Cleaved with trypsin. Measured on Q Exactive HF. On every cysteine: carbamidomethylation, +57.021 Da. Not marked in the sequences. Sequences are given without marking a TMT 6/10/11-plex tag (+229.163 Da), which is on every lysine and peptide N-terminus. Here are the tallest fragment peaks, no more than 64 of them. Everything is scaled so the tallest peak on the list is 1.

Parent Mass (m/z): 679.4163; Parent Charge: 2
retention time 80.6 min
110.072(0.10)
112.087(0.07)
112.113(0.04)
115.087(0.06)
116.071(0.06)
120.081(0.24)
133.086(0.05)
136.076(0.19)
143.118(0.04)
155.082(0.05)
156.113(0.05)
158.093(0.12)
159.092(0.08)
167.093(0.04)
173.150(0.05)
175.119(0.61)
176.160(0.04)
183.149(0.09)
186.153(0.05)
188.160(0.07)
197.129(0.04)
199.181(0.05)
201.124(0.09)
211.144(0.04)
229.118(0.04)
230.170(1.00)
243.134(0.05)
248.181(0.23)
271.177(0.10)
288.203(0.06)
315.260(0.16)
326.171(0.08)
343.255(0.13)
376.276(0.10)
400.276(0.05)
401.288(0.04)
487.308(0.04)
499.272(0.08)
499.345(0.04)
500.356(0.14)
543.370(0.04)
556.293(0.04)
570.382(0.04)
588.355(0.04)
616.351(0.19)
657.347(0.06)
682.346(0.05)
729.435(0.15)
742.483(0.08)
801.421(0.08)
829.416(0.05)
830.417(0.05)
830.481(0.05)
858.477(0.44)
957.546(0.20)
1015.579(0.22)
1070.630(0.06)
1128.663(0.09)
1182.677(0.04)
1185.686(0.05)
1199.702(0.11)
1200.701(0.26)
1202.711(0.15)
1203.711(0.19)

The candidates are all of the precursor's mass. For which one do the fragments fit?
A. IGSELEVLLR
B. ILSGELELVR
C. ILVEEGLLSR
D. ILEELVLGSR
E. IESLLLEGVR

Answer: A

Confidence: confident, 99%
Peak assignments: 175.119 is y1 +R, 288.203 is y2 +L, 401.288 is y3 +L, 500.356 is y4 +V, 742.483 is y6 +LE, 1015.579 is y9 +GSE, 343.255 is b1 +I, 400.276 is b2 +G, 487.308 is b3 +S, 616.351 is b4 +E, 729.435 is b5 +L, 858.477 is b6 +E, 957.546 is b7 +V, 1070.630 is b8 +L, 158.093 is y1-NH3, 271.177 is y2-NH3, 315.260 is a1, 588.355 is a4, 830.481 is a6, 112.087 is imm. R-NH3, 230.170 is intact tag